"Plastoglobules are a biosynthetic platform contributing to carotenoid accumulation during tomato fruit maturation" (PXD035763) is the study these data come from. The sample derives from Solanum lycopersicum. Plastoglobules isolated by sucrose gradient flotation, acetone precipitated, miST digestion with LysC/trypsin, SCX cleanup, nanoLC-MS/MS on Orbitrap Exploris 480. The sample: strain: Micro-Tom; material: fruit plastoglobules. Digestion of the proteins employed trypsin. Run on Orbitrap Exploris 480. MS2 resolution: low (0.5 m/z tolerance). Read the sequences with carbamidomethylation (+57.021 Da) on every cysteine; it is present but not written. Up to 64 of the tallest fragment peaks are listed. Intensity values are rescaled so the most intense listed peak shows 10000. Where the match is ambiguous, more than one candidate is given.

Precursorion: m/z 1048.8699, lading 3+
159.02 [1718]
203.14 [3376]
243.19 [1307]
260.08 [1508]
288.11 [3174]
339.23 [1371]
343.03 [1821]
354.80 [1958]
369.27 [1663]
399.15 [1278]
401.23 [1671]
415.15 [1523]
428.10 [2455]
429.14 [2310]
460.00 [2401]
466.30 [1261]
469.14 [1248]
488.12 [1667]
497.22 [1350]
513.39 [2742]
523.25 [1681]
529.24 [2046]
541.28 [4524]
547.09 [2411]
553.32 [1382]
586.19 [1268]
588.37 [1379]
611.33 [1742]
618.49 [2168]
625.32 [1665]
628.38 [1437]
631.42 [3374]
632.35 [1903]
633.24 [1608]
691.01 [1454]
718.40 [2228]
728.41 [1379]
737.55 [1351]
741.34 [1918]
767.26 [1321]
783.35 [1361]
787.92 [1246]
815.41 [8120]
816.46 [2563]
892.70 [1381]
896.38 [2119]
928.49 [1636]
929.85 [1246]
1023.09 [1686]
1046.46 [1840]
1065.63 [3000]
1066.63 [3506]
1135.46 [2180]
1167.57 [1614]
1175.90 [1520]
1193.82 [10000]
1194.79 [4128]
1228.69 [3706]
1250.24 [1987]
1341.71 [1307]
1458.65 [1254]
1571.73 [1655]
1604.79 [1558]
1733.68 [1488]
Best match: VMQTWLPASTALLEMMIYHLPSPSTAQK
Estimated confidence: high, 90%
Also possible: none in contention
Molecular formula: C142H226N34O40S3 | Monoisotopic mass: 3143.5858 Da | Matched intensity: 34% | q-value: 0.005 | Organism: Solanum lycopersicum | Order not fixed by the main ion series: V1-Q3, T4-W5, P7-M16, P23-K28
Peak annotations:
mz,ion
631.42,y(6)
718.40,y(7)
815.41,y(8)
928.49,y(9)
1065.63,y(10)
1228.69,y(11)
1341.71,y(12)
1193.82,y(22) 2+
1250.24,y(23) 2+
929.85,y(25) 3+
628.38,b(5)-H2O
741.34,b(6)-H2O
203.14,a(2)
159.02,immonium W
816.46,y(8) 13C